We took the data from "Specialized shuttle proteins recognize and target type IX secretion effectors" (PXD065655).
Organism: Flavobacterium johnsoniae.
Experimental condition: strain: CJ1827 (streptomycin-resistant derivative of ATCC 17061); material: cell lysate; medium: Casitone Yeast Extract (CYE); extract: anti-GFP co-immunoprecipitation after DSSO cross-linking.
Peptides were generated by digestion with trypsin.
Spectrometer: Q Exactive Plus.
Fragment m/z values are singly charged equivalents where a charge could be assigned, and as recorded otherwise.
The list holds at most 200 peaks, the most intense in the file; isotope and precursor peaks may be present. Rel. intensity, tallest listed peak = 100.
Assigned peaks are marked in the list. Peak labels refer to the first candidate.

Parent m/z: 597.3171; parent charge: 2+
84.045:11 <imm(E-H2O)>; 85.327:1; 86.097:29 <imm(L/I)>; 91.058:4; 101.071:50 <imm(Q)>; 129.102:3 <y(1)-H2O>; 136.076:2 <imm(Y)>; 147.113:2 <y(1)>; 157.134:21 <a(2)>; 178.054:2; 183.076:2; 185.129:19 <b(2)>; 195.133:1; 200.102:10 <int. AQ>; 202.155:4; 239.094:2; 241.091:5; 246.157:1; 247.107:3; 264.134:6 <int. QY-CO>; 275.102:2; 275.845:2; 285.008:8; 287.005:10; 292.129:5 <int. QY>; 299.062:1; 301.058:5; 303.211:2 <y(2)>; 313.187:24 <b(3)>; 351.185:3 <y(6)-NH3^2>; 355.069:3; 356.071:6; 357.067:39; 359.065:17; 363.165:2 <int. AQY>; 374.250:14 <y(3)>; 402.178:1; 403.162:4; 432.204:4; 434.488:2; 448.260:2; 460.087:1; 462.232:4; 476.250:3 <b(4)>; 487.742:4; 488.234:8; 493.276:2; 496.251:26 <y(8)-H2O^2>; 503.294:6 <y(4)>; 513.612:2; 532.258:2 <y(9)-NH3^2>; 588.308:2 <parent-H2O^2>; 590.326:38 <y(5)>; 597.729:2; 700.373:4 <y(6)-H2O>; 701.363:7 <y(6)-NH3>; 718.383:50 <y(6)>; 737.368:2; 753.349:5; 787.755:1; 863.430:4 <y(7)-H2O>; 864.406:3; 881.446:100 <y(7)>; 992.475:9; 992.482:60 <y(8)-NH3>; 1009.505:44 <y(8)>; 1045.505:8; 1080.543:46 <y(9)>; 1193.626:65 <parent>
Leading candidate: LAQYQSEARK
P(correct): 99%
Close rivals: n/a
PTMs: none; Monoisotopic mass: 1192.6200 Da; Share of listed intensity explained: 78%; Bonds covered: 9 of 9; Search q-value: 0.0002